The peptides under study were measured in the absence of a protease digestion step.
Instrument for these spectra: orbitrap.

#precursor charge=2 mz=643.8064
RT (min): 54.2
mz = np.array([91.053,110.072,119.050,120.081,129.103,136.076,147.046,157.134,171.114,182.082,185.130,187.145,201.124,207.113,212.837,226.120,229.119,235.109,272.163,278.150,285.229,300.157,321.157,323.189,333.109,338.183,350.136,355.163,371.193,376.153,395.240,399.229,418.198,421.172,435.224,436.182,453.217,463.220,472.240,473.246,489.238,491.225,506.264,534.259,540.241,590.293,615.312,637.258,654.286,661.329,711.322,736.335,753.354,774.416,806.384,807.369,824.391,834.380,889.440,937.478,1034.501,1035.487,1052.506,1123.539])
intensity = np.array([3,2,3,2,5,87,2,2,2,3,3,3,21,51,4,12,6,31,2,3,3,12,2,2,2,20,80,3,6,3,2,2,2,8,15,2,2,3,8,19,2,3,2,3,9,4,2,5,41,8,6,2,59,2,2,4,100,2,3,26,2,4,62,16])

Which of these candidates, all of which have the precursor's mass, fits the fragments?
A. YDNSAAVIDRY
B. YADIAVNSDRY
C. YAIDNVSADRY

Answer: B, YADIAVNSDRY. How many b and y ions match? 4 for A, 14 for B and 8 for C.

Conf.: confident
Peak annotations:
136.076 imm(Y)
157.134 int IA-CO
171.114 int AV
182.082 y1
185.130 int IA
201.124 int DI-CO
207.113 a2
229.119 int DI
235.109 b2
300.157 int ADI
321.157 y2-NH3
338.183 y2
350.136 b3
371.193 int ADIA
435.224 a4
436.182 y3-NH3
453.217 y3
463.220 b4
506.264 a5
534.259 b5
540.241 y4
615.312 b6-H2O
637.258 y5-NH3
654.286 y5
736.335 y6-NH3
753.354 y6
806.384 y7-H2O
807.369 y7-NH3
824.391 y7
937.478 y8
1034.501 y9-H2O
1035.487 y9-NH3
1052.506 y9
1123.539 y10